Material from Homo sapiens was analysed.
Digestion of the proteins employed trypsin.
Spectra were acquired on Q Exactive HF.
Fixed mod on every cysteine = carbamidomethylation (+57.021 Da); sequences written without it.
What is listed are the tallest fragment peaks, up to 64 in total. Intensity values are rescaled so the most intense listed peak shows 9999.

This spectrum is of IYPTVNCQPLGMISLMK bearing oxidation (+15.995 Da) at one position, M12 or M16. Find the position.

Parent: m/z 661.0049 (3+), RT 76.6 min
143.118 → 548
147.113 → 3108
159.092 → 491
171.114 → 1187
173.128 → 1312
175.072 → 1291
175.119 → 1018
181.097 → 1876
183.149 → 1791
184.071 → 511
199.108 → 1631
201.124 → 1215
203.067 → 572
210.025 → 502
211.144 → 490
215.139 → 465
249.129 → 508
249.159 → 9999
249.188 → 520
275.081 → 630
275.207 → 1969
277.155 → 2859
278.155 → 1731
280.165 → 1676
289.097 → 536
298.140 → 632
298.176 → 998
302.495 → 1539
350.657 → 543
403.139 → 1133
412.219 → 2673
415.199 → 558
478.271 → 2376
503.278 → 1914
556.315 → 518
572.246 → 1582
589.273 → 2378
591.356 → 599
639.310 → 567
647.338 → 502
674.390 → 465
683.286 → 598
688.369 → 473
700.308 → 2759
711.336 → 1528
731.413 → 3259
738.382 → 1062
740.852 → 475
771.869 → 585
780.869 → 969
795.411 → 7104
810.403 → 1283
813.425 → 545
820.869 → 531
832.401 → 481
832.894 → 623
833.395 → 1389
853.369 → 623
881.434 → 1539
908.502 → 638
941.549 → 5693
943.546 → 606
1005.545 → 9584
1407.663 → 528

The modification lies on M12, hence IYPTVNCQPLGM(ox)ISLMK. M12 accounts for y2+ at 278.155, y4+ at 478.271 and y5+ at 591.356, which M16 cannot do.

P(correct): 0.99
Peak annotations: int LG-CO 143.12, y1+ 147.11, int LG 171.11, int TV-CO 173.13, int PT-H2O 181.10, int PL-CO 183.15, int PT 199.11, int TV 201.12, int PL 211.14, a2+ 249.16, int NC 275.08, b2+ 277.16, y2+ 278.16, int PTV-H2O 280.17, int CQ 289.10, int PTV 298.18, int NCQ 403.14, int PTVN 412.22, int PLGM(ox) 415.20, y4+ 478.27, y9++ 503.28, b5-H2O+ 556.32, int PTVNC 572.25, y5+ 591.36, y6-CH4SO+ 674.39, b6+ 688.37, int PTVNCQ 700.31, y7-CH4SO+ 731.41, y6+ 738.38, y7+ 795.41, y8+ 908.50, y9-CH4SO+ 941.55, y9+ 1005.55, y12+ 1407.66